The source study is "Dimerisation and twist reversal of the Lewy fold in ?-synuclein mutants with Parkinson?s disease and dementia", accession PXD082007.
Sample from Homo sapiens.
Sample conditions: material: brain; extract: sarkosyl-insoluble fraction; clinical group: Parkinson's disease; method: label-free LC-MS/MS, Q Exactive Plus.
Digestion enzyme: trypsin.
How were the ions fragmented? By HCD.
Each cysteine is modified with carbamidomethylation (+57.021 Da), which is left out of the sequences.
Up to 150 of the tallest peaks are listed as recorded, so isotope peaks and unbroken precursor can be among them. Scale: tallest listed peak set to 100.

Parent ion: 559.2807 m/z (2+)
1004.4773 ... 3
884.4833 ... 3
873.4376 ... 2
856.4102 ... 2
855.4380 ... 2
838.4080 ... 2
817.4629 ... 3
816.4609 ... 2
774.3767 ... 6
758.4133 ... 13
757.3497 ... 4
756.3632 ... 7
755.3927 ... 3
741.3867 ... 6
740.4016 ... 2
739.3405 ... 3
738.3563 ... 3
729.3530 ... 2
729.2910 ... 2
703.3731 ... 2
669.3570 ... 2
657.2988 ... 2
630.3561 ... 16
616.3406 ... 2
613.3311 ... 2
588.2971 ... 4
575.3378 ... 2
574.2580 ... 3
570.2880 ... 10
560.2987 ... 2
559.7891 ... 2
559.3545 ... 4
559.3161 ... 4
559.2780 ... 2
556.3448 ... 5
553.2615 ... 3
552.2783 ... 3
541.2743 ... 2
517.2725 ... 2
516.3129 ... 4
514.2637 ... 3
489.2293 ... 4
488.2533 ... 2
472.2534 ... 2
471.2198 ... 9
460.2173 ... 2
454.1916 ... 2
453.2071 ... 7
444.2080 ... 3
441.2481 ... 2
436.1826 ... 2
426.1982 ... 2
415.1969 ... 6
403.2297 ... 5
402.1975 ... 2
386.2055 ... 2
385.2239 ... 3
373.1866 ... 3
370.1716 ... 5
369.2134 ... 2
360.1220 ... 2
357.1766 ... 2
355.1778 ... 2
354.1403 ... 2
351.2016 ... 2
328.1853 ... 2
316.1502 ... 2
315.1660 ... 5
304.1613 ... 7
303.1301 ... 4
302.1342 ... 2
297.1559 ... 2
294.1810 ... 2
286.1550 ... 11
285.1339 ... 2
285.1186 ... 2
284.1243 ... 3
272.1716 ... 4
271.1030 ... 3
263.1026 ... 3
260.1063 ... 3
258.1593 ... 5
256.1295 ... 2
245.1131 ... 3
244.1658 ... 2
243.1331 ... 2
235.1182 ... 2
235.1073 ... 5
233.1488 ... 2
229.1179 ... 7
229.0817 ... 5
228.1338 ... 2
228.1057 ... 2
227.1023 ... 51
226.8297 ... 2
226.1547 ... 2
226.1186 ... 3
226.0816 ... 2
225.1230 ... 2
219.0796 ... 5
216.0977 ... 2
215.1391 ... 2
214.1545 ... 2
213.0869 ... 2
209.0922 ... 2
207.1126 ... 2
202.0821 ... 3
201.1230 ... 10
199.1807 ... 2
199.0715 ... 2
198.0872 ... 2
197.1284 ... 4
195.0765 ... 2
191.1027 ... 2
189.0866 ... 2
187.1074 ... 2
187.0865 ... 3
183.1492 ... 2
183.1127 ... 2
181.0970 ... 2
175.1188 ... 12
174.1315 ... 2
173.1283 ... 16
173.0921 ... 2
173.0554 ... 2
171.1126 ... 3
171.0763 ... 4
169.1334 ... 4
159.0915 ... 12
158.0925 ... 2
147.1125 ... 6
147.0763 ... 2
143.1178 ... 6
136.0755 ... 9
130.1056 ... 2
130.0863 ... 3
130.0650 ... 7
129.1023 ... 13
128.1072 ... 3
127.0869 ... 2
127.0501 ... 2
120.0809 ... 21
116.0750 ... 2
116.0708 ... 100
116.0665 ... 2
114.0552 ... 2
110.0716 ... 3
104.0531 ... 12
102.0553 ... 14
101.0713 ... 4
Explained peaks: 116.0708: y1 +P; 245.1131: y2 +E; 201.1230: b2 +VT; 315.1660: b3 +N; 402.1975: b4 +S; 489.2293: b5 +S; 588.2971: b6 +V; 774.3767: b7 +W; 873.4376: b8 +V; 227.1023: y2-H2O; 183.1127: b2-H2O; 297.1559: b3-H2O; 471.2198: b5-H2O; 570.2880: b6-H2O; 756.3632: b7-H2O; 757.3497: b7-NH3; 855.4380: b8-H2O; 856.4102: b8-NH3; 173.1283: a2; 560.2987: a6; 559.2780: p²⁺; 187.1074: SV internal; 198.0872: TN-H2O internal; 202.0821: NS internal; 216.0977: TN internal; 229.1179: VE internal; 258.1593: VW-CO internal; 285.1186: TNS-H2O internal; 286.1550: VW internal; 303.1301: TNS internal; 355.1778: SVW-H2O internal; 373.1866: SVW internal; 385.2239: VWV internal; 415.1969: WVE internal; 460.2173: SSVW internal; 472.2534: SVWV internal; 514.2637: VWVE internal; 102.0553: imm E; 159.0915: imm W; 174.1315: a2 isotope; 228.1057: y2-H2O isotope
Candidate sequences:
1) VTNSSVWVEP	99%
Modified residues: none
Calculated monoisotopic mass: 1116.5451 Da
Explained intensity: 47%
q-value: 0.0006
From protein: F-box only protein 2 (FBXO2, Q9UK22)
Residues: 287-296
Observed mass: 1116.547 Da
Residues whose order the peaks leave open: V1-T2